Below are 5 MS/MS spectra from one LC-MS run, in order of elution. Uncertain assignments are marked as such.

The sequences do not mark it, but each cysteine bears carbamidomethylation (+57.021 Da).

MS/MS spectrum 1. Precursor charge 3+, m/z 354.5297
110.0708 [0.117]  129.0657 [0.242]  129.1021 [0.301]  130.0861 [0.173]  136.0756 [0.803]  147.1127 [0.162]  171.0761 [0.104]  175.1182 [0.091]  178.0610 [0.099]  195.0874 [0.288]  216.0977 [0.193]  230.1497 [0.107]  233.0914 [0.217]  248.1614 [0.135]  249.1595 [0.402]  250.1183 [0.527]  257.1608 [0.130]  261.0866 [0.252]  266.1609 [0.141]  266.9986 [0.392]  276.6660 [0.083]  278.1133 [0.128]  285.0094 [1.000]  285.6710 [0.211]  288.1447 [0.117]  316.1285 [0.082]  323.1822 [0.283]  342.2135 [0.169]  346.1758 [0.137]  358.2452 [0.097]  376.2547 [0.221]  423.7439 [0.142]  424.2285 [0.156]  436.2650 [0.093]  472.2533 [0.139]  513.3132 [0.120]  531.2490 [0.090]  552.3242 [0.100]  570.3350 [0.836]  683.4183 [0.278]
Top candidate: TNYIGHKTK
Probability correct: 0.99
Also possible: none
Explained peaks: 570.3350 is y5, 136.0756 is immonium Y, 250.1183 is int NY-28, 129.1021 is y1-18, 195.0874 is int GH, 323.1822 is int GHK, 683.4183 is y6, 376.2547 is y3, 285.6710 is y5^2+, 216.0977 is b2, 130.0861 is y1-17, 342.2135 is y6^2+, 147.1127 is y1, 424.2285 is int GHKT, 423.7439 is y7^2+, 266.1609 is int HK, 472.2533 is y8-17^2+, 248.1614 is y2, 257.1608 is y4^2+, 278.1133 is int NY, 513.3132 is y4, 110.0708 is immonium H, 230.1497 is y2-18, 552.3242 is y5-18, 358.2452 is y3-18, 436.2650 is int IGHK, 276.6660 is y5-18^2+

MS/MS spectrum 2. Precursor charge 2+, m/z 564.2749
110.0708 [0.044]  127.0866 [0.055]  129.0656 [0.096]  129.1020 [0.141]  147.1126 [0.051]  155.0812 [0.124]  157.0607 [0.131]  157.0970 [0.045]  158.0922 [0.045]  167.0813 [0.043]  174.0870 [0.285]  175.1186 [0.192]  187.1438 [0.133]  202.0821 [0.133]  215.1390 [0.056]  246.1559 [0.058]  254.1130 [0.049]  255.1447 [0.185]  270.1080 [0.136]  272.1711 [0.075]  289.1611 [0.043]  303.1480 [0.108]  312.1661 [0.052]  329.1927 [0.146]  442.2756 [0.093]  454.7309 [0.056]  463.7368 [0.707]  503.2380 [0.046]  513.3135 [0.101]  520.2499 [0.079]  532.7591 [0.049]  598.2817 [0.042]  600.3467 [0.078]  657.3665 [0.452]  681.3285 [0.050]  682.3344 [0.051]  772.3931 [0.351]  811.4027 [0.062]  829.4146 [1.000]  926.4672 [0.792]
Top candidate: NSPGN[+0.9840]GSALGPR
Probability correct: 0.99
Also possible: none
Explained peaks: 829.4146 is y9, 926.4672 is y10, 463.7368 is y10^2+, 657.3665 is y7, 772.3931 is y8, 174.0870 is a2, 175.1186 is y1, 255.1447 is y2-17, 329.1927 is y3, 270.1080 is int PGN[+0.9840], 202.0821 is b2, 155.0812 is int PG, 513.3135 is y5, 442.2756 is y4, 600.3467 is y6, 272.1711 is y2, 811.4027 is y9-18, 454.7309 is y10-18^2+, 127.0866 is int PG-28, 312.1661 is y3-17, 158.0922 is y1-17

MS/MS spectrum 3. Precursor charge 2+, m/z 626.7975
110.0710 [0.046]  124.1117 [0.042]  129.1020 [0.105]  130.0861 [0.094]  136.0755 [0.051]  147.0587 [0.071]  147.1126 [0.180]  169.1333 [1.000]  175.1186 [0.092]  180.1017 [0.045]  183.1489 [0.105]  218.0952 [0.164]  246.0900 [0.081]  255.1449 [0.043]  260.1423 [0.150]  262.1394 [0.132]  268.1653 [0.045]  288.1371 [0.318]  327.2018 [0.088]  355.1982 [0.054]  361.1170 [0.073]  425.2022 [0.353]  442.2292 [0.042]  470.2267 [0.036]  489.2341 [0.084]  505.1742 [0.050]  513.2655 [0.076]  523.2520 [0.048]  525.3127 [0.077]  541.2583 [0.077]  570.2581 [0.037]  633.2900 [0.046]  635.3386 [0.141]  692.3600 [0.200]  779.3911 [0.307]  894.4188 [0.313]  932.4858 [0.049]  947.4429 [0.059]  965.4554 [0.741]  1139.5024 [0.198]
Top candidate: [+43.0058]-IMADSGPIYDK
Probability correct: 0.99
Also possible: none
Explained peaks: 965.4554 is y9, 425.2022 is y3, 288.1371 is b2, 894.4188 is y8, 779.3911 is y7, 692.3600 is y6, 147.1126 is y1, 260.1423 is a2, 635.3386 is y5, 262.1394 is y2, 129.1020 is a1, 130.0861 is y1-17, 489.2341 is int PIYD, 947.4429 is y9-18, 355.1982 is int SGPI, 136.0755 is immonium Y, 268.1653 is int GPI

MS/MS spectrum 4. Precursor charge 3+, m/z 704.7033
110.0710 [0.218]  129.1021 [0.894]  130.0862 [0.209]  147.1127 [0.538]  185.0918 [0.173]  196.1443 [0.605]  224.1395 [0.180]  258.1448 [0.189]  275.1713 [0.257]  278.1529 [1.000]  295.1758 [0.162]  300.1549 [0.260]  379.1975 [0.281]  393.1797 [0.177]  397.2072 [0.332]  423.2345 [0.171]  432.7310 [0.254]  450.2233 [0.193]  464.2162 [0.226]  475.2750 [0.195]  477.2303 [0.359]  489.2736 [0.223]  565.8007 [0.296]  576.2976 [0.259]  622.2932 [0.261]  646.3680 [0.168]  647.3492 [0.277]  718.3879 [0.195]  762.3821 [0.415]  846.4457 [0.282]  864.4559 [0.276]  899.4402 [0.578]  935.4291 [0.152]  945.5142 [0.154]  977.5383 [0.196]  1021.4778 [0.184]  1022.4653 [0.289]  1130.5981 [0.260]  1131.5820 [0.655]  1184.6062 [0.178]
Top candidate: LKEVHEQLLSTEQVSDQK picked at isotope +1
Probability correct: 0.80
Also possible: LKEVHEQLLSTEQ[+0.9840]VSDQK (0.05)
A deamidated peptide is hard to tell from a heavier isotope of the unmodified one.
Explained peaks (top candidate): 129.1021 is y1-18, 147.1127 is y1, 477.2303 is y4, 846.4457 is b7-18, 864.4559 is b7, 576.2976 is y5, 275.1713 is y2, 432.7310 is b7^2+, 489.2736 is b8^2+, 110.0710 is immonium H, 130.0862 is y1-17, 977.5383 is b8, 718.3879 is b6-18, 258.1448 is y2-17, 1021.4778 is y9, 295.1758 is b5-18^2+

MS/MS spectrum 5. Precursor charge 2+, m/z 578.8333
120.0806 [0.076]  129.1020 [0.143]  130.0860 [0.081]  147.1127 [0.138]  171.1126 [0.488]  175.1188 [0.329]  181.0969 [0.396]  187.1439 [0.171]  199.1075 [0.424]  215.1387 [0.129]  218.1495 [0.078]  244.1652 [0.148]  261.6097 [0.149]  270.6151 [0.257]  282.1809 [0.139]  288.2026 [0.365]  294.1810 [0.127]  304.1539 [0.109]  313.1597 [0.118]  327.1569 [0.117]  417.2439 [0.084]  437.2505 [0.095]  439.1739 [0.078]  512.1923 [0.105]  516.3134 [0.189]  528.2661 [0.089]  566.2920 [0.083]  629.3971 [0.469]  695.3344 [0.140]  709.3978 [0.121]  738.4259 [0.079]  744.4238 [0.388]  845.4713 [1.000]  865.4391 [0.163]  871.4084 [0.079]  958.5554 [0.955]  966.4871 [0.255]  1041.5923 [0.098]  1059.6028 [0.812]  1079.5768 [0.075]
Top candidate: PTLTDIVELR
Probability correct: 0.99
Also possible: none
Explained peaks: 845.4713 is y7, 958.5554 is y8, 1059.6028 is y9, 171.1126 is a2, 629.3971 is y5, 199.1075 is b2, 181.0969 is b2-18, 744.4238 is y6, 288.2026 is y2, 175.1188 is y1, 516.3134 is y4, 187.1439 is int TL-28, 215.1387 is int TL, 294.1810 is b3-18, 1041.5923 is y9-18, 528.2661 is b5, 417.2439 is y3

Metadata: The sample was prepared from Homo sapiens. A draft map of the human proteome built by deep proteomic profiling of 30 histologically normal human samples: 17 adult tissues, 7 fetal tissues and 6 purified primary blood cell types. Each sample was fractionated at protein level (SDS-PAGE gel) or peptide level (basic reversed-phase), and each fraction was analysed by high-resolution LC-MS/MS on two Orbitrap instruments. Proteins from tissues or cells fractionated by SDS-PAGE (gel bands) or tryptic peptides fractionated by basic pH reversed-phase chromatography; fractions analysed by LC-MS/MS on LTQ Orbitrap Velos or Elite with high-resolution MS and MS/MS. Sample conditions: clinical group: histologically normal; time: adult; material: platelets; extract: SDS-PAGE gel protein fractionation; method: gel fractionation, LTQ Orbitrap Elite; fraction: 03. Peptides were generated by digestion with trypsin. Fragmentation was carried out by HCD.